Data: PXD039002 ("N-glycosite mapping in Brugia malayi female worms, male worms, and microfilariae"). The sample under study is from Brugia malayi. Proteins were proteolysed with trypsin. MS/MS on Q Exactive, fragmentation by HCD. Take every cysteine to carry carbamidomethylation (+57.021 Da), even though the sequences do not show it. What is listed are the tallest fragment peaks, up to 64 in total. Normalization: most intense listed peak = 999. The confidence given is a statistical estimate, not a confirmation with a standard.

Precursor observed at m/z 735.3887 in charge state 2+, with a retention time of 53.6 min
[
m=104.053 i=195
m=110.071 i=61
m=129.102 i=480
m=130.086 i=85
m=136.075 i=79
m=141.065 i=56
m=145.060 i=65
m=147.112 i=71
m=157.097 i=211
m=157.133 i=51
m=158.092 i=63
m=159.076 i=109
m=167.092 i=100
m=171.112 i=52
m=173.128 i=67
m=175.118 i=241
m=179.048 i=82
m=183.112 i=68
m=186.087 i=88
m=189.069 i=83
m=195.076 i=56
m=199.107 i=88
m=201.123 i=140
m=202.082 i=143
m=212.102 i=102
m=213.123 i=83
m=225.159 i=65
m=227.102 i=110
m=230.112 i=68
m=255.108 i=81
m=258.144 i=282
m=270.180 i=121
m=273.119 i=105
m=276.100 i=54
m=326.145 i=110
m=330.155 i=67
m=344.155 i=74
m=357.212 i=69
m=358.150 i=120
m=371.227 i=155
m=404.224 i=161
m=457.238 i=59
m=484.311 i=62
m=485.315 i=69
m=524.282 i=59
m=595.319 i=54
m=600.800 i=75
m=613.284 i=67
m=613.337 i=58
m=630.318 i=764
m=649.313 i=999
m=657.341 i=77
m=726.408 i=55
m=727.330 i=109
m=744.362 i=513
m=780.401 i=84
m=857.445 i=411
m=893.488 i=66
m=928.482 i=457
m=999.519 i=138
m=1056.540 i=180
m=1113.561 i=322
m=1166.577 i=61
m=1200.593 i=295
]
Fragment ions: 175.118 is y1 +R, 404.224 is y3 +TQ, 630.318 is y5 +PE, 744.362 is y6 +N, 857.445 is y7 +L, 928.482 is y8 +A, 999.519 is y9 +A, 1056.540 is y10 +G, 1113.561 is y11 +G, 1200.593 is y12 +S, 600.800 is y12(2+), 657.341 is y13(2+) +L, 157.097 is b2 +GV, 270.180 is b3 +L, 357.212 is b4 +S, 726.408 is b9, 158.092 is y1-NH3, 727.330 is y6-NH3, 524.282 is b7-H2O, 595.319 is b8-H2O, 129.102 is a2, 145.060 is SG internal, 173.128 is LS-CO internal, 183.112 is LS-H2O internal, 186.087 is GGA internal, 199.107 is PE-CO internal, 201.123 is LS internal, 202.082 is SGG internal, 212.102 is NP internal, 227.102 is PE internal, 230.112 is TQ internal, 258.144 is LSG internal, 273.119 is SGGA internal
Candidate sequences:
  GVLSGGAALNPETQR (confidence 99%)
Modifications: none
Chemical formula: C61H104N20O22
Explained intensity: 64%
Backbone bonds with an ion: 11 of 14
Observed mass: 1468.763 Da
Order not fixed by the main ion series: G1-V2, P11-E12, T13-Q14